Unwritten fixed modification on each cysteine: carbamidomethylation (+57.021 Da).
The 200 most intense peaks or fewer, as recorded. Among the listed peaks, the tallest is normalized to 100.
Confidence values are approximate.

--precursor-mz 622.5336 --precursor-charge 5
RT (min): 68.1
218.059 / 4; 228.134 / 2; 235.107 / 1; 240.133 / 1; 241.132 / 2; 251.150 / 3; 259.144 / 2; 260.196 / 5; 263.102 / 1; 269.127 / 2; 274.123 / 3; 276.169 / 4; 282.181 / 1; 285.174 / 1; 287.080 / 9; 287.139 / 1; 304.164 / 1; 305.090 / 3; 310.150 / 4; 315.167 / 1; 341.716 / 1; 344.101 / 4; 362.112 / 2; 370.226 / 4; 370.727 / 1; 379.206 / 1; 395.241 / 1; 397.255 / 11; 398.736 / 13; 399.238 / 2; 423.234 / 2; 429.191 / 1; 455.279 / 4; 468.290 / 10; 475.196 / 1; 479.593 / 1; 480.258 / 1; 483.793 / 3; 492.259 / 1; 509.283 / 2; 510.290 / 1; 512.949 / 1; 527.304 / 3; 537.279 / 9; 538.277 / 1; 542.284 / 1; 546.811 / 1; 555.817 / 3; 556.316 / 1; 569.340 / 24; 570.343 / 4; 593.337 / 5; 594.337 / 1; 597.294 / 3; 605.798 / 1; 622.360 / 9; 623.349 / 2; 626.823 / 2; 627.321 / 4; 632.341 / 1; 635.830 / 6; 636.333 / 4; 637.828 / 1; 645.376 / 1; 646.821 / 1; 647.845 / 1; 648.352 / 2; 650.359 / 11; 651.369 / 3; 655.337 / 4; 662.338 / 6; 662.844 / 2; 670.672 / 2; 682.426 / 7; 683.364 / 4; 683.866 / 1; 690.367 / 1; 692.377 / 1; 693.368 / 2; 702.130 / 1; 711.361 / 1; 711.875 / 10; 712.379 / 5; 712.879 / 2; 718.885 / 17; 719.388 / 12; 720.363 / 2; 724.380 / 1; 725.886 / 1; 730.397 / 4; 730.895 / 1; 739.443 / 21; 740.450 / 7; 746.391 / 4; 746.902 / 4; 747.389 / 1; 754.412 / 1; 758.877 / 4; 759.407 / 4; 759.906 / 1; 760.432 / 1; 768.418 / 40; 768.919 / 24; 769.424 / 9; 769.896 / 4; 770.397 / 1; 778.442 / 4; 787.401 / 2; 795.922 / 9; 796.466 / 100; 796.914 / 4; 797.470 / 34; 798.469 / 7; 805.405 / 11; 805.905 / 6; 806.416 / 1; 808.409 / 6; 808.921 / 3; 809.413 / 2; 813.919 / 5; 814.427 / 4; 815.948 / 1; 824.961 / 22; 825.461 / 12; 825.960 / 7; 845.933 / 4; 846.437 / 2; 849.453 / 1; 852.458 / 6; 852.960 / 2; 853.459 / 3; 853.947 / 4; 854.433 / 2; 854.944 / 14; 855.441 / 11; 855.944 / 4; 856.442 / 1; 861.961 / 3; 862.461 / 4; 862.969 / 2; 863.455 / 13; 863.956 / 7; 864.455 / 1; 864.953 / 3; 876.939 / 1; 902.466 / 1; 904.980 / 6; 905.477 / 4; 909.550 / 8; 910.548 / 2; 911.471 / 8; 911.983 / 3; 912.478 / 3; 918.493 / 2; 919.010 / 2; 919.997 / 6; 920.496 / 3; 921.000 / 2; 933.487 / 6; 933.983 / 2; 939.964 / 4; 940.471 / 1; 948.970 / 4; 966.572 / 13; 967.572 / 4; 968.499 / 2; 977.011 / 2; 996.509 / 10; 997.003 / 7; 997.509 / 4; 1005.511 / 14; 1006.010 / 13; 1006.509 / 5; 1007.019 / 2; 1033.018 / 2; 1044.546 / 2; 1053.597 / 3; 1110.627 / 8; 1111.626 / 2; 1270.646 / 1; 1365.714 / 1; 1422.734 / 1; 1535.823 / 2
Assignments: y2 (260.196) | y3 (397.255) | y4 (468.290) | y5 (569.340) | y5++ (285.174) | y6 (682.426) | y6++ (341.716) | y7 (739.443) | y7++ (370.226) | y8 (796.466) | y8++ (398.736) | y9 (909.550) | y9++ (455.279) | y10 (966.572) | y10++ (483.793) | y11 (1053.597) | y11++ (527.304) | y12 (1110.627) | y12++ (555.817) | y13 (1270.646) | y13++ (635.830) | y14++ (692.377) | b2 (304.164) | b13++ (813.919) | b14++ (863.455) | b15++ (919.997) | y12-H2O++ (546.811) | y13-H2O++ (626.823) | y13-NH3++ (627.321) | y14-H2O++ (683.364) | y16-H2O (1535.823) | y16-H2O++ (768.418) | b12-NH3++ (769.896) | b13-NH3++ (805.405) | b14-NH3++ (854.944) | a2 (276.169) | internal-CG (218.059) | internal-QV (228.134) | internal-HL (251.150) | internal-IC (274.123) | internal-CGS-H2O (287.080) | internal-CGS (305.090) | internal-TAH (310.150) | internal-GSGL (315.167) | internal-CGSG (362.112) | internal-LQH (379.206) | internal-LTAH (423.234) | internal-LQHT (480.258) | y7++ 13C (370.727) | y8++ 13C (399.238) | y12++ 13C (556.316) | y5 13C (570.343) | y13++ 13C (636.333) | y14-H2O++ 13C (683.866) | y7 13C (740.450) | y16-H2O++ 13C (768.919) | y16-H2O++ 13C2 (769.424) | b12-NH3++ 13C (770.397) | y8 13C (797.470) | y8 13C2 (798.469) | b13-NH3++ 13C (805.905) | b13++ 13C (814.427) | b14-NH3++ 13C (855.441) | b14-NH3++ 13C2 (855.944) | b14-NH3++ 13C3 (856.442) | b14++ 13C (863.956) | b14++ 13C2 (864.455) | y9 13C (910.548) | b15++ 13C (920.496) | b15++ 13C2 (921.000) | y10 13C (967.572) | y12 13C (1111.626)
Peptide call: W[Trp->Kynurenin]LLQHTEYRPQVAVICGSGLGGLTAHLK
Estimated confidence: 85%
Next best: another sequence or form (15%)
Formula: C139H222N40O39S
Mass error: -0.7 ppm
Explained intensity: 58%
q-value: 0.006
Measured neutral mass: 3107.632 Da

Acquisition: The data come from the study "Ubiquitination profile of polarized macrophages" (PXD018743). Source organism: Mus musculus. Experimental condition: material: macrophages; treatment: interleukin-4; extract: K-ε-GG ubiquitin remnant peptide enrichment. Protease used: trypsin. For these measurements the instrument was Q Exactive and fragmentation was done by HCD.